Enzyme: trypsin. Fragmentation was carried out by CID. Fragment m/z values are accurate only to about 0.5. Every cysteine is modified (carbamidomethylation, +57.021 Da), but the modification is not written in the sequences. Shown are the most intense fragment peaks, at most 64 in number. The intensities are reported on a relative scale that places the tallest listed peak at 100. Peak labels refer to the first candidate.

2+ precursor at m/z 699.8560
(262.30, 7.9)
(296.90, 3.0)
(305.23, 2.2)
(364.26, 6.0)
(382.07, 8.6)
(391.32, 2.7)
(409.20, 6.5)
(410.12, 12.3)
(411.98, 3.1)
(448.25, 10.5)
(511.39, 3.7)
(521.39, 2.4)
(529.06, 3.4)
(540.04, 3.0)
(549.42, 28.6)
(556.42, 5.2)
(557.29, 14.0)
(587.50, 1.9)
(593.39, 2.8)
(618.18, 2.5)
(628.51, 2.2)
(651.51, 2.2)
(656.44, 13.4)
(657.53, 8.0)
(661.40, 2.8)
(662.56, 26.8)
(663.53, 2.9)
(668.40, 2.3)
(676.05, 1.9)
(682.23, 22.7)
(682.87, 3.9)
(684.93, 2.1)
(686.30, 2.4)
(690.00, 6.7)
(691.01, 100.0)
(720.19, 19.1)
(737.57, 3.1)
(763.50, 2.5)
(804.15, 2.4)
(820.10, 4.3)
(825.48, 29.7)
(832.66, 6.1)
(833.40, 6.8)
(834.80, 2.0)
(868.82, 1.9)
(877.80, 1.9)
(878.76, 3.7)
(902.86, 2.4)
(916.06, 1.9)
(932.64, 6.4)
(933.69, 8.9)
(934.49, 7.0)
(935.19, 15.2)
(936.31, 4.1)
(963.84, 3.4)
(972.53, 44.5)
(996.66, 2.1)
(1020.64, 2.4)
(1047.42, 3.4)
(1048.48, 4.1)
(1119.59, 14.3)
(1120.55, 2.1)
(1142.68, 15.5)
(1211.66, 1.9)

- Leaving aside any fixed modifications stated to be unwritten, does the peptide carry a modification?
  No modification to report.

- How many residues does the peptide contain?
  Length: 12 residues.

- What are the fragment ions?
  262.30 -> y2, 391.32 -> y3, 448.25 -> y4, 549.42 -> y5, 662.56 -> y6, 825.48 -> y7, 972.53 -> y8, 1142.68 -> y10, 737.57 -> b6, 556.42 -> b5-H2O, 557.29 -> b5-NH3, 832.66 -> b7-H2O, 933.69 -> b8-H2O, 1119.59 -> b10-H2O, 691.01 -> parent-H2O++, 663.53 -> y6 M+1

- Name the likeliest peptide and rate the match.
  QQGIFYITGESR (99%)

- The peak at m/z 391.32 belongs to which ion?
  m/z 391.32 is due to y3, that is, the last 3 residues (ESR), charge 1+.

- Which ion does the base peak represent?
  At m/z 691.01: parent-H2O++, corresponding to the whole peptide after loss of water.

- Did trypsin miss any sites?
  It has none.